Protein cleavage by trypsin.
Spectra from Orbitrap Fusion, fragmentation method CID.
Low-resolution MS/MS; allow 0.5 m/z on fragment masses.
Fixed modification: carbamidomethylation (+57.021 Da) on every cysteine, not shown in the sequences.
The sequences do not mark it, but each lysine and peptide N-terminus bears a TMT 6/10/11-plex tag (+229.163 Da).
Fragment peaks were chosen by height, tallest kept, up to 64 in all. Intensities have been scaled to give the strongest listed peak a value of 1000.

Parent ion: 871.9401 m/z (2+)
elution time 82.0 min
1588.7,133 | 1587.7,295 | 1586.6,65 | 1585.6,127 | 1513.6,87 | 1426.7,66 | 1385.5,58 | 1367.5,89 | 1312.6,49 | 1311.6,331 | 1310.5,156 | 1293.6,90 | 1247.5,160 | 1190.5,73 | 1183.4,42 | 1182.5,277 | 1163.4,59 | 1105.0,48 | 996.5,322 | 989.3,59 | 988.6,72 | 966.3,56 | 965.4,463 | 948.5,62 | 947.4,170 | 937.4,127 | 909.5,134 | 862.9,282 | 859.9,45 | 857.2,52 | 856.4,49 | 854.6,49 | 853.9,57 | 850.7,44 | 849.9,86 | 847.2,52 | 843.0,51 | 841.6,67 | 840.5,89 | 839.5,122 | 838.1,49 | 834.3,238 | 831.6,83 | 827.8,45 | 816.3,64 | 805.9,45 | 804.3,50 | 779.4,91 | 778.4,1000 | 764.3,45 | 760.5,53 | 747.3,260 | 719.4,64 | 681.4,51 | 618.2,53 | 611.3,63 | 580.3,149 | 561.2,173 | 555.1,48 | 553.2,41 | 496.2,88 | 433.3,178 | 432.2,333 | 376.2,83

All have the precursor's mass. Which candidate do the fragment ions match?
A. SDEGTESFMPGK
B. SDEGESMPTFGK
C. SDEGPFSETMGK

B
Match counts for b and y ions: 11 for A, 19 for B and 10 for C.

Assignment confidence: very high
Matched peaks:
* 376.2 = y_1
* 432.2 = b_2
* 433.3 = y_2
* 561.2 = b_3
* 580.3 = y_3
* 618.2 = b_4
* 681.4 = y_4
* 719.4 = a_5
* 747.3 = b_5
* 760.5 = y_5-18
* 778.4 = y_5
* 779.4 = y_5 13C
* 816.3 = b_6-18
* 834.3 = b_6
* 862.9 = precursor-18^2
* 909.5 = y_6
* 937.4 = a_7
* 947.4 = b_7-18
* 948.5 = b_7-18 13C
* 965.4 = b_7
* 966.3 = b_7 13C
* 996.5 = y_7
* 1163.4 = b_9
* 1182.5 = y_9
* 1183.4 = y_9 13C
* 1293.6 = y_10-18
* 1310.5 = b_10
* 1311.6 = y_10
* 1312.6 = y_10 13C
* 1367.5 = b_11
* 1426.7 = y_11